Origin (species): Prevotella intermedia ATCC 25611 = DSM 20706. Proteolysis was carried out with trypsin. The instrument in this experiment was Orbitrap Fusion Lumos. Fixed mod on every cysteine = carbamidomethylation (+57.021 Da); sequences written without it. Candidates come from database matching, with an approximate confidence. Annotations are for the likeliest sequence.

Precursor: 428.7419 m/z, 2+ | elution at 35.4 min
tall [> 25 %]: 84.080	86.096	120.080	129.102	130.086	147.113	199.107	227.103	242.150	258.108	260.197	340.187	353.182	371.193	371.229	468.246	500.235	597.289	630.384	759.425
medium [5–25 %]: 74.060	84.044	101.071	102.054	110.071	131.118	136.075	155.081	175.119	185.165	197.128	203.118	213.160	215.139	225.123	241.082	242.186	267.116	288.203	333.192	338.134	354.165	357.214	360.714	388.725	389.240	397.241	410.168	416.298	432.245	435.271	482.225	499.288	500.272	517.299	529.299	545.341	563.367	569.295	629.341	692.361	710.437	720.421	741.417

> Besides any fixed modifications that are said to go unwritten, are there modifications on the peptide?
The answer is no.

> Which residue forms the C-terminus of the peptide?
K, lysine.

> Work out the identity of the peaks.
{"147.113": "y1", "260.197": "y2", "389.240": "y3", "517.299": "y4", "630.384": "y5", "759.425": "y6", "227.103": "b2", "340.187": "b3", "468.246": "b4", "597.289": "b5", "129.102": "y1-H2O", "130.086": "y1-NH3", "242.186": "y2-H2O", "371.229": "y3-H2O", "499.288": "y4-H2O", "500.272": "y4-NH3", "741.417": "y6-H2O", "692.361": "b6-H2O", "199.107": "a2", "569.295": "a5", "242.150": "int LQ", "258.108": "int QE", "353.182": "int ELQ-H2O", "371.193": "int ELQ", "500.235": "int ELQE", "84.044": "E-H2O immonium", "84.080": "K-NH3 immonium", "86.096": "L/I immonium", "101.071": "Q immonium", "102.054": "E immonium"}

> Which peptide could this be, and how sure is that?
PELQEIK
Est. probability: 0.99

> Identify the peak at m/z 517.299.
At m/z 517.299: y4, corresponding to the last 4 residues (QEIK), charge 1+.

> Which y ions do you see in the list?
y1, y2, y3, y4, y5 and y6.

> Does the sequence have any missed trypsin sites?
There are none.

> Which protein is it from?
SIR2 family protein (CTM58_09515, A0A2M8TWG6), residues 130 to 136 (not unique: other genes encoding it, 7).